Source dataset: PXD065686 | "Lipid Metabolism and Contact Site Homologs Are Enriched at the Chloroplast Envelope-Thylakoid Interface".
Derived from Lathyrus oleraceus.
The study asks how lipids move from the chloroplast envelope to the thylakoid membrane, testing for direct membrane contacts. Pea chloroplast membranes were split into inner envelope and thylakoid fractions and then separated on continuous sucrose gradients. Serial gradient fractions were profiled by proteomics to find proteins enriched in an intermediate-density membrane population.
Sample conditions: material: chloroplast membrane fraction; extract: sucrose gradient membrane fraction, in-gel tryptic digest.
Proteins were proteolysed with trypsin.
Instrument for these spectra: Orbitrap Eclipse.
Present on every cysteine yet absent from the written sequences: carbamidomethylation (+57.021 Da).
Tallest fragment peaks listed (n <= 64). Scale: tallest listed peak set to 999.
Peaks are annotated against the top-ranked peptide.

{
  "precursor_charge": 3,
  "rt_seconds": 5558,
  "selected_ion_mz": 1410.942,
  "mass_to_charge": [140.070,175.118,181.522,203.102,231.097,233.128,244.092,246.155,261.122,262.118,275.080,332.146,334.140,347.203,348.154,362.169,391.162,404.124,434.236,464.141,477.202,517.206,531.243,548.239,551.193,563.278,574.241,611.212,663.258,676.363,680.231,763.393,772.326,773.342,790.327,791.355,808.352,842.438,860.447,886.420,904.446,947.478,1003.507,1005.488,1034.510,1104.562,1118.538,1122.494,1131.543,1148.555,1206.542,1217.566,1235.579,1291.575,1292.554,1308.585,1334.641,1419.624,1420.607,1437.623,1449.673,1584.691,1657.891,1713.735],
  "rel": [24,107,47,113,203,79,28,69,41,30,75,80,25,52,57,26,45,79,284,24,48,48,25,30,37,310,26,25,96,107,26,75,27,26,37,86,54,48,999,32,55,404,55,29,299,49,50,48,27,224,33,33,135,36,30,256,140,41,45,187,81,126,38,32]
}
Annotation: 175.12 = y1 +R | 246.16 = y2 +A | 347.20 = y3 +T | 434.24 = y4 +S | 563.28 = y5 +E | 676.36 = y6 +I | 763.39 = y7 +S | 860.45 = y8 +P | 947.48 = y9 +S | 1034.51 = y10 +S | 1148.56 = y11 +N | 1308.59 = y12 +C | 1437.62 = y13 +E | 1584.69 = y14 +F | 1713.74 = y15 +E | 231.10 = b2 +TE | 332.15 = b3 +T | 1122.49 = b10 | 1235.58 = b11 +I | 1334.64 = b12 +V | 1449.67 = b13 +D | 842.44 = y8-18 | 1419.62 = y13-18 | 1420.61 = y13-17 | 790.33 = b7-18 | 1217.57 = b11-18 | 203.10 = a2 | 233.13 = int. PY-28 | 244.09 = int. NE | 261.12 = int. PY | 262.12 = int. NF | 275.08 = int. CN | 334.14 = int. FGE | 348.15 = int. PYS | 362.17 = int. TPY | 391.16 = int. NEF | 404.12 = int. CNE | 464.14 = int. DSM[+15.9949]N | 517.21 = int. ELCN | 551.19 = int. CNEF | 663.26 = int. PYSEAD
Candidate: TETPYSEADKIVDSM[+15.9949]NFGELCNEFECNSSPSIESTAR, probability 99%
Mods: oxidation on M15
Monoisotopic mass: 4229.7988 Da
Matched intensity: 86%
Cleavages seen: 21 of 36
Taxon: Pisum sativum